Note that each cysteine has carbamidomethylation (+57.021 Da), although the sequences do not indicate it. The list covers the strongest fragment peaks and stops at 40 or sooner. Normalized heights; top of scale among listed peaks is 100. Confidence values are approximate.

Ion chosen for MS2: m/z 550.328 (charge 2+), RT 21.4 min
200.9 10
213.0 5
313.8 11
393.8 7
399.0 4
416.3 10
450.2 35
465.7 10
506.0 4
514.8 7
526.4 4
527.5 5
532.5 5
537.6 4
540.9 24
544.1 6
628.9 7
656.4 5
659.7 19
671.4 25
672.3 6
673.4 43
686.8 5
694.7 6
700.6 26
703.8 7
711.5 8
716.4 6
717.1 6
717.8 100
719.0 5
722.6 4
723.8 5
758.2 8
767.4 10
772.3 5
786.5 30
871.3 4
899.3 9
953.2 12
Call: AEIIEQLRK (confidence 0.99)
Molecular formula: C48H86N14O15 | Explained intensity: 34% | Bonds covered: 7 of 8 | Species: Trichococcus patagoniensis | Precursor neutral mass: 1098.641 Da | Order not shown by the fragments: L7-R8
Peak labels:
b2: 200.9
b3: 313.8
y3: 416.3
y7(2+): 450.2
y8(2+): 514.8
y4: 544.1
y5: 673.4
y6: 786.5
y7: 899.3
b8: 953.2

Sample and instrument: Sample source (organism): Trichococcus patagoniensis. Experimental condition: strain: DSM 18806T; material: cells; treatment: growth at 30 °C; extract: French press lysate, in-gel tryptic digest; fraction: gel slice b. Proteins were proteolysed with trypsin. MS2 spectra: CID, acquired on LTQ Orbitrap. Fragments were measured at unit resolution, so match them within 0.5 m/z.